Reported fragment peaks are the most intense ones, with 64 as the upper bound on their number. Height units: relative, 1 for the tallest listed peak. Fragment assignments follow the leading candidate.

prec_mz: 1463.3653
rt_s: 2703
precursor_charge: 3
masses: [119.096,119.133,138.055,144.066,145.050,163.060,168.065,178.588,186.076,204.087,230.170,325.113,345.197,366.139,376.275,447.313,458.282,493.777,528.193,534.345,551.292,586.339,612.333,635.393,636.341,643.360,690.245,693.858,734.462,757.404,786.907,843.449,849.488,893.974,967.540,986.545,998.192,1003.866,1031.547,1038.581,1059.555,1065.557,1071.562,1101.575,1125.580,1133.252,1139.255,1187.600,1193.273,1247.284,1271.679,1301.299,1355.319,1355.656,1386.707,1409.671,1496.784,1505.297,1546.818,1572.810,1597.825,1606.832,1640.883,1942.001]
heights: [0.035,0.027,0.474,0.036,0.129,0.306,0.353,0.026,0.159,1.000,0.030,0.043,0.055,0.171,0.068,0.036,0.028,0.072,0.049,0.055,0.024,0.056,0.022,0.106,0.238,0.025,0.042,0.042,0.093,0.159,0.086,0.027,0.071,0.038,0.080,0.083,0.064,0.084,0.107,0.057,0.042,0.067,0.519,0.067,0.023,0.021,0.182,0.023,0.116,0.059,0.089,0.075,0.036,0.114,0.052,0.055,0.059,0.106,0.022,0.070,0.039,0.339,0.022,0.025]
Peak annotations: {"y1": 376.275, "y2": 447.313, "y3": 534.345, "y4": 635.393, "y5": 734.462, "y6": 849.488, "y7": 986.545, "y7(2+)": 493.777, "y8": 1101.575, "y8(2+)": 551.292, "y10": 1271.679, "y10(2+)": 636.341, "y11": 1386.707, "y11(2+)": 693.858, "y13": 1572.810, "y13(2+)": 786.907, "y14(2+)": 843.449, "y15(2+)": 893.974, "b1": 345.197, "b2": 458.282, "b3": 586.339, "b4": 643.360, "b5": 757.404, "b7": 967.540, "b8": 1038.581, "ox HexNAc fragment": 138.055, "ox HexNAc fragment": 144.066, "ox HexNAc-2H2O": 168.065, "ox HexNAc-H2O": 186.076, "ox HexNAc": 204.087, "ox HexHexNAc": 366.139, "ox Hex2HexNAc": 528.193, "Y0(3+)": 1003.866, "Y1(3+)": 1071.562, "Y2(3+)": 1139.255, "Y3(3+)": 1193.273, "Y4(3+)": 1247.284, "Y5(3+)": 1301.299, "Y0(2+)": 1505.297, "cleaved tag": 230.170}
Call: (tmt)-DLQGNPIAN(HexNAc2Hex6)ATISVDGIDHDVTSAK(tmt), probability 90%
Modified residues: a TMT 6/10/11-plex tag on the N-terminus, an N-glycan of composition HexNAc2Hex6 on N9 and a TMT 6/10/11-plex tag on K25
Chemical formula: C175[13C]8H301N35[15N]2O85
Precursor mass error: +3.7 ppm
Backbone bonds with an ion: 20 of 24
Measured neutral mass: 4387.074 Da

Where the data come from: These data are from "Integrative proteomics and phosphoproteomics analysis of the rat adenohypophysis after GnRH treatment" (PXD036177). The sample originates from Rattus norvegicus. The sample: material: adenohypophysis; multiplexed conditions: negative control and GnRH (gonadorelin) treated. Digestion was done with trypsin. Peptides were fragmented with HCD and the spectra were recorded on Q Exactive HF.